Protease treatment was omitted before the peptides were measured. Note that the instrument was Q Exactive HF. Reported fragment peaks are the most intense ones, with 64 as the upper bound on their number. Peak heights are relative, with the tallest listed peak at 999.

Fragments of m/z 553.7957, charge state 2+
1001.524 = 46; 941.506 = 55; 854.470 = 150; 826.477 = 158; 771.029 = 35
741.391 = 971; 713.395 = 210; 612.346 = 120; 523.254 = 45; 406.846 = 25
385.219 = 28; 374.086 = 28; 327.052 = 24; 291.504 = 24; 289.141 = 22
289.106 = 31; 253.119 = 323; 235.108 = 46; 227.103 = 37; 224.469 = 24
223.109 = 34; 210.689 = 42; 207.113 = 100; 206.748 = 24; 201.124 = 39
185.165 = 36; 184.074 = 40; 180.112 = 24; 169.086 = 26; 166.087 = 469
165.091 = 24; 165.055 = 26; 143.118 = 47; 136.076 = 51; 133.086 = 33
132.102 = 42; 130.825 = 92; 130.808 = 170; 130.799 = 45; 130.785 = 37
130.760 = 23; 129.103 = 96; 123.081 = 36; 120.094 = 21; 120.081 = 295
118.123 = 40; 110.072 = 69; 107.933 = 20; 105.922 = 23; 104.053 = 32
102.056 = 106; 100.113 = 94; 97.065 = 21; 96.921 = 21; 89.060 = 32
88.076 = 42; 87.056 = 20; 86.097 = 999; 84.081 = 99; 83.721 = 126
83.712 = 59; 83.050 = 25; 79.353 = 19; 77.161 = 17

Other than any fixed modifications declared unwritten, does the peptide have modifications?
No, nothing to report.

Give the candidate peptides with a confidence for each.
IRDLNEISF (prob. 99%)

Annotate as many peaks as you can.
Imm-L/I at 86.097, Imm-N at 87.056, Imm-E at 102.056, Imm-F at 120.081, y1 at 166.087, int IS at 201.124, y2-H2O at 235.108, y2 at 253.119, b3 at 385.219, b5 at 612.346, a6 at 713.395, b6 at 741.391, a7 at 826.477, b7 at 854.470, b8 at 941.506

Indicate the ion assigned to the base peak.
m/z 86.097, ion Imm-L/I, the immonium ion of leucine or isoleucine.